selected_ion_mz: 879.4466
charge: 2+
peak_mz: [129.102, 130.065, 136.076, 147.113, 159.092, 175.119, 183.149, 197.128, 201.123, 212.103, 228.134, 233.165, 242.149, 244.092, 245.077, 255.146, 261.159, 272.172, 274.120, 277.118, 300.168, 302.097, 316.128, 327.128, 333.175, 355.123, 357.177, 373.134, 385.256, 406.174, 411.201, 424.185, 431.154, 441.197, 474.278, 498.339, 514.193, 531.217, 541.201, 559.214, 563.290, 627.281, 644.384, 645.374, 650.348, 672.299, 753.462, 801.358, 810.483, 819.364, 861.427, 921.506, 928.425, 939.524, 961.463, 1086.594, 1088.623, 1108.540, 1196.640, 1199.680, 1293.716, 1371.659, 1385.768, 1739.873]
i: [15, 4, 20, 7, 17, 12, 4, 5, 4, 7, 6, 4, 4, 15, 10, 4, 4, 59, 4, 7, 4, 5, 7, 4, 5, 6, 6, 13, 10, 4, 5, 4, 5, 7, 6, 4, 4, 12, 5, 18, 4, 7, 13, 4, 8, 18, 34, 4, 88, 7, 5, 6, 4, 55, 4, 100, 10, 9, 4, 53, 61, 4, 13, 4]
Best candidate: AGDEWLFEGPGTLIPR (confidence 99%)
PTMs: none | Error: +0.1 ppm | Intensity explained: 70% | Protein's organism: Nematostella vectensis | Observed mass: 1756.879 Da
What each peak is: y10 = 1086.59, y8 = 810.48, y2 = 272.17, y9 = 939.52, y11 = 1199.68, y7 = 753.46, b6 = 672.30, b5 = 559.21, immonium W = 159.09, b3 = 244.09, y12 = 1385.77, b4 = 373.13, y1 = 175.12, a5 = 531.22, internal DE = 245.08, y3 = 385.26, b7 = 819.36, internal EW = 316.13, internal GPG = 212.10, internal FE = 277.12, b4-H2O = 355.12, y9-H2O = 921.51, internal DEW = 431.15, b5-H2O = 541.20, internal GDE = 302.10, internal WL = 300.17, internal LF = 261.16, y2-NH3 = 255.15, b7-H2O = 801.36, y4 = 498.34, internal LF-CO = 233.17

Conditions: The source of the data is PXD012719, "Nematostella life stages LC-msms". Taxonomy: Nematostella vectensis. Protease used: trypsin. Mass spectrometer used: Q Exactive. Multiply charged fragments may be listed at their singly charged m/z, since the data were charge-deconvoluted.